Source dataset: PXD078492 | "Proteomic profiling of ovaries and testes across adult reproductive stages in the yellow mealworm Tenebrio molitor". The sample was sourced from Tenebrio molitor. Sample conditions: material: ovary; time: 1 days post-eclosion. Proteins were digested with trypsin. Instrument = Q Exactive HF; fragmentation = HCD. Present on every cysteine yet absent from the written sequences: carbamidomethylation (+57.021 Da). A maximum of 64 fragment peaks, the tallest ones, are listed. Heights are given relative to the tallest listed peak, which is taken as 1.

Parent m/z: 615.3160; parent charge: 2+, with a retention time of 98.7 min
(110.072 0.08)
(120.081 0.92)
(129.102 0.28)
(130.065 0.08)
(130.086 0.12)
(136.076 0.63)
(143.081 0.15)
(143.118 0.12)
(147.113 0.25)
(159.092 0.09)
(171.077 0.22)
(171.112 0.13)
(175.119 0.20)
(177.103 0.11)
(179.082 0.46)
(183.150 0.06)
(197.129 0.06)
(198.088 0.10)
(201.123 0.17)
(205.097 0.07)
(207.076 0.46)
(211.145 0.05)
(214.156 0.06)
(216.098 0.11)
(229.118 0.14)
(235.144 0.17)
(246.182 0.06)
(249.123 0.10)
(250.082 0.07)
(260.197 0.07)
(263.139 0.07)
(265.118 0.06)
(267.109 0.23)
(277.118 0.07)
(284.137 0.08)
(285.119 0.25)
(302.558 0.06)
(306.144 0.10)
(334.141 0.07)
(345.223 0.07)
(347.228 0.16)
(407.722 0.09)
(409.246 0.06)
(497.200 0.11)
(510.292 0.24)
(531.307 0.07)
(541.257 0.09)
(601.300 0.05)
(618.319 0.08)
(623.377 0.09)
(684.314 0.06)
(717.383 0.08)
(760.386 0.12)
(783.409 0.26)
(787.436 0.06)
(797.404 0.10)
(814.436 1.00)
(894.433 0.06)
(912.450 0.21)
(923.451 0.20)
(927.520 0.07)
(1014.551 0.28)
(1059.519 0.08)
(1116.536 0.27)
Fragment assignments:
y1 +K: 147.11
y2 +L: 260.20
y3 +S: 347.23
y4 +Y: 510.29
y5 +I: 623.38
y6 +C: 783.41
y7 +E: 912.45
y8 +F: 1059.52
y9 +G: 1116.54
b2 +LG: 171.11
y1-H2O: 129.10
y1-NH3: 130.09
y7-H2O: 894.43
a2: 143.12
int. GFE: 334.14
imm. F: 120.08
imm. Y: 136.08
Peptide: LGFECIYSLK
Assignment confidence: 99%
Chemical formula: C57H88N12O16S | Theoretical neutral mass: 1228.6162 Da | Error: +1.0 ppm | Source protein: aralkylamine N-acetyltransferase (NAT1, A0A650BTM7) | Protein positions: 217-226 | Observed mass: 1228.617 Da | Residues the ladder does not order: none